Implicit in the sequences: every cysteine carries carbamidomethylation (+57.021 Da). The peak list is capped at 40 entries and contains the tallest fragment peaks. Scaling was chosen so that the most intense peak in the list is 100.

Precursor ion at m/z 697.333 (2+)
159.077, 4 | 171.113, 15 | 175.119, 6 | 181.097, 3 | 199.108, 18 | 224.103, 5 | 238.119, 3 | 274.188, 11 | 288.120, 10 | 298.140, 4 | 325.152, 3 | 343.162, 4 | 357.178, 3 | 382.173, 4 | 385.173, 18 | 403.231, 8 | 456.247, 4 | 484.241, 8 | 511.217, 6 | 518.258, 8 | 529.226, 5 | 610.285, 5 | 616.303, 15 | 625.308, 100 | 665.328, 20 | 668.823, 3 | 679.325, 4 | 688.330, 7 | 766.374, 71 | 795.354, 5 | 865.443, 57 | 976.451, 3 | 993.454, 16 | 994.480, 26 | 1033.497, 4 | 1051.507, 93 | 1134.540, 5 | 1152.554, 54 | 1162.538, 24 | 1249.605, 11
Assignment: GSPTGEVTFDEVR, very strong
Mods: none
Chemical formula: C59H92N16O23
Intensity explained: 90%
Bond coverage: 12 of 12
Source protein: Acyl-CoA dehydrogenase (acdA3, A0A0D8FWK1)
Position in protein: 225-237
Taxon: Ferrimicrobium acidiphilum
Measured neutral mass: 1392.651 Da
Fragment assignments:
175.119 → y1
274.188 → y2
403.231 → y3
518.258 → y4
665.328 → y5
766.374 → y6
865.443 → y7
994.480 → y8
1051.507 → y9
1152.554 → y10
1249.605 → y11
625.308 → y11²⁺
668.823 → y12²⁺
343.162 → b4
529.226 → b6
1033.497 → y9-H2O
1134.540 → y10-H2O
616.303 → y11-H2O²⁺
224.103 → b3-H2O
325.152 → b4-H2O
382.173 → b5-H2O
511.217 → b6-H2O
610.285 → b7-H2O
688.330 → parent-H2O²⁺
159.077 → int. TG
171.113 → int. PT-CO
181.097 → int. PT-H2O
199.108 → int. PT
288.120 → int. TGE
385.173 → int. PTGE
484.241 → int. PTGEV

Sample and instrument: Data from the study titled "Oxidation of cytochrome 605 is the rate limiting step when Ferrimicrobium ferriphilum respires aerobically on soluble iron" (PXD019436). Organism: Ferrimicrobium acidiphilum DSM 19497. Experimental condition: strain: DSM 19497; material: cells. Proteins were proteolysed with trypsin. How were the spectra acquired? On Orbitrap Fusion, using HCD.